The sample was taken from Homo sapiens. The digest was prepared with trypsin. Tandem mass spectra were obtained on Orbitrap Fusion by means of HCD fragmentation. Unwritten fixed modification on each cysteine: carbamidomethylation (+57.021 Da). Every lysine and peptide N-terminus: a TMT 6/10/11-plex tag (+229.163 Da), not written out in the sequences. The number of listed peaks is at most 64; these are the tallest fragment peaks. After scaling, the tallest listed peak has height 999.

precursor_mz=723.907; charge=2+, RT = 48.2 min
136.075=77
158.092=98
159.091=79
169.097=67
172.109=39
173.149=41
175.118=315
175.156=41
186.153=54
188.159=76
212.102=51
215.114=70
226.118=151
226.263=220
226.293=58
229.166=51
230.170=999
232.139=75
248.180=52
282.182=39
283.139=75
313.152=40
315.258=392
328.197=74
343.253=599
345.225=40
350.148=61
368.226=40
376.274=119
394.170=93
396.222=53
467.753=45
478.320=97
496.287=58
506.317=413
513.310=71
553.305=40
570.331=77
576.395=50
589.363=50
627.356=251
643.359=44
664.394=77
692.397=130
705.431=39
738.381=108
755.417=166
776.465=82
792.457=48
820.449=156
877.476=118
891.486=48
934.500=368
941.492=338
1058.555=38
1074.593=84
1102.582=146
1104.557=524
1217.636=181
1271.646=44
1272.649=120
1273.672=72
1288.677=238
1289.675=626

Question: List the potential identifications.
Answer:
1) LYWQGGPALGR - 99%

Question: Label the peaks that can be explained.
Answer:
imm Y 136.075
y_1-NH3 158.092
imm W 159.091
internal-PA 169.097
y_1 175.118
internal-GGP 212.102
y_2-NH3 215.114
internal-GPA 226.118
cleaved tag 230.170
y_2 232.139
internal-PAL 282.182
internal-GGPA 283.139
a_1 315.258
y_3-NH3 328.197
b_1 343.253
y_3 345.225
internal-YW 350.148
a_2 478.320
y_5-NH3 496.287
b_2 506.317
y_5 513.310
y_6-NH3 553.305
y_6 570.331
y_7 627.356
a_3 664.394
b_3 692.397
y_8-NH3 738.381
y_8 755.417
a_4 792.457
b_4 820.449
b_5 877.476
b_6 934.500
y_9 941.492
a_8 1074.593
b_8 1102.582
y_10 1104.557

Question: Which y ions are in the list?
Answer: y1, y2, y3, y5, y6, y7, y8, y9 and y10.